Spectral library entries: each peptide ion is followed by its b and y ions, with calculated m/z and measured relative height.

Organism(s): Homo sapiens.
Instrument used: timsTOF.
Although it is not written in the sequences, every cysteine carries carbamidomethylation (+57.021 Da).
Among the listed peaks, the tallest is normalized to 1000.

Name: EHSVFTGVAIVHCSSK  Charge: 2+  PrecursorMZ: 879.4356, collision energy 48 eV
267.109 (951) b2
354.141 (784) b3
453.209 (480) b4
481.208 (980) y4
600.278 (598) b5
618.266 (1000) y5
701.325 (608) b6
717.335 (706) y6
758.347 (284) b7
830.419 (451) y7
857.415 (696) b8
901.456 (353) y8
928.452 (510) b9
1000.524 (402) y9
1057.546 (471) y10
1158.594 (627) y11
1305.662 (480) y12
1491.762 (676) y14

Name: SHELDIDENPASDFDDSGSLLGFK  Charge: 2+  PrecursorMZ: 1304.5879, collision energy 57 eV
354.141 (375) b3
467.225 (677) b4
582.252 (760) b5
695.336 (1000) b6
721.424 (552) y7
923.483 (406) y9
1308.570 (479) b12

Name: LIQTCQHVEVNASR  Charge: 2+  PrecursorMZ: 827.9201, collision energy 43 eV
355.234 (569) b3
447.231 (1000) y4
456.282 (73) b4
546.299 (927) y5
675.342 (553) y6
744.371 (528) b6
774.410 (512) y7
881.430 (317) b7
911.469 (171) y8
980.498 (732) b8
1039.528 (708) y9
1199.559 (577) y10
1300.606 (837) y11

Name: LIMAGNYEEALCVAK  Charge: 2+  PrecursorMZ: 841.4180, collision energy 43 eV
227.175 (371) b2
317.218 (516) y3
358.216 (1000) b3
477.249 (76) y4
661.370 (271) y6
790.413 (434) y7
919.455 (283) y8
1082.519 (358) y9
1324.620 (327) y12